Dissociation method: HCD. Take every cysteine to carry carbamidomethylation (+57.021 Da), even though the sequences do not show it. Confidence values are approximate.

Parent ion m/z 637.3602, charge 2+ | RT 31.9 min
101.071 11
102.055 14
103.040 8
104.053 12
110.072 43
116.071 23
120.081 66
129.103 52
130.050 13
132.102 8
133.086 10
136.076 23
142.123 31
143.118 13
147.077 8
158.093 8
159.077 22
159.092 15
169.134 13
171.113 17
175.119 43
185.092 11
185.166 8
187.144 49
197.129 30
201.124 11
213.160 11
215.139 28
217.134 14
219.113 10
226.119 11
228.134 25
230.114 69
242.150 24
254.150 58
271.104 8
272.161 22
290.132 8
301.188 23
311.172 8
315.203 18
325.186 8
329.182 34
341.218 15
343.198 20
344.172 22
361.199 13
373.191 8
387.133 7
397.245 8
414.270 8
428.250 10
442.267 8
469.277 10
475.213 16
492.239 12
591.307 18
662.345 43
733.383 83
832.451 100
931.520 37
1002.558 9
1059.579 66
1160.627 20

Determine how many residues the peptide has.
12 amino acid residues.

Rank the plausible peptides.
1. ITGAVVAAVMWR (99%)

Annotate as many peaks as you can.
- y1, 175.119
- y2, 361.199
- y3, 492.239
- y4, 591.307
- y5, 662.345
- y6, 733.383
- y7, 832.451
- y8, 931.520
- y9, 1002.558
- y10, 1059.579
- y11, 1160.627
- b2, 215.139
- b3, 272.161
- b4, 343.198
- b5, 442.267
- y1-17, 158.093
- y2-17, 344.172
- y3-17, 475.213
- b2-18, 197.129
- b3-18, 254.150
- b4-18, 325.186
- a2, 187.144
- a4, 315.203
- a5, 414.270
- AV-28 internal, 143.118
- TG internal, 159.077
- AV internal, 171.113
- GAV internal, 228.134
- TGA internal, 230.114
- VAA internal, 242.150
- TGAV internal, 329.182
- AVVA internal, 341.218
- AAVM internal, 373.191
- immonium M, 104.053
- immonium W, 159.092